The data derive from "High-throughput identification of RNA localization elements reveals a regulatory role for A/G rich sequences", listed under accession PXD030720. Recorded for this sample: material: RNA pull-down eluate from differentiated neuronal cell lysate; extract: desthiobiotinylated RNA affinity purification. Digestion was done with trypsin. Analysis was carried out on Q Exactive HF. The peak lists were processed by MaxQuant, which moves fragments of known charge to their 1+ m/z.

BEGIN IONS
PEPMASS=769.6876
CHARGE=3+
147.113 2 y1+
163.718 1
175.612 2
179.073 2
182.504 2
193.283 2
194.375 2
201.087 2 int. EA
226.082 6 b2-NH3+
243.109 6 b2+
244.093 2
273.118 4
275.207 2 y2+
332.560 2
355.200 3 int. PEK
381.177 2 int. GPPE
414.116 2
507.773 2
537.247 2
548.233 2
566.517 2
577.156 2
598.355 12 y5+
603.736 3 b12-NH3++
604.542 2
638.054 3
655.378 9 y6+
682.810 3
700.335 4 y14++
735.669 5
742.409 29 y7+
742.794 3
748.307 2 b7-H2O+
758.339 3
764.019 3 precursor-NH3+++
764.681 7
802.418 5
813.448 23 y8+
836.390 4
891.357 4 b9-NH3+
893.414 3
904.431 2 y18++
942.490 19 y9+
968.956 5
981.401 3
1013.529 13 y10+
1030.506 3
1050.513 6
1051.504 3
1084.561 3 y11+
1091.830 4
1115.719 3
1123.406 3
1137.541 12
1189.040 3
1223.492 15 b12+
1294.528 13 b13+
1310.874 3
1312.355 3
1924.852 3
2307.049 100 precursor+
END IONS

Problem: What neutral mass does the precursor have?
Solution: The expression (m/z − 1.00728) × 3 evaluates to 2306.041 Da.

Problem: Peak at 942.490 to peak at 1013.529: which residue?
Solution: The gap amounts to 71.039; the matching residue is alanine (A) at residue mass 71.037.

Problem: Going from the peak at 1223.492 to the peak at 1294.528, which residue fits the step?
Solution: It works out to 71.036, which fits alanine (A) (residue mass 71.037).

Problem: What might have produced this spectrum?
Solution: NQEAGHEAAGEEAAEASGPPEKK
Estimated confidence: 99%
Other possibilities: none

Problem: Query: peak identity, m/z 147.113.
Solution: Identity of m/z 147.113: y1+ - the last residue (K), charge 1+.

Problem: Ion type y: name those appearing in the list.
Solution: y1, y2, y5, y6, y7, y8, y9, y10, y11, y14 and y18.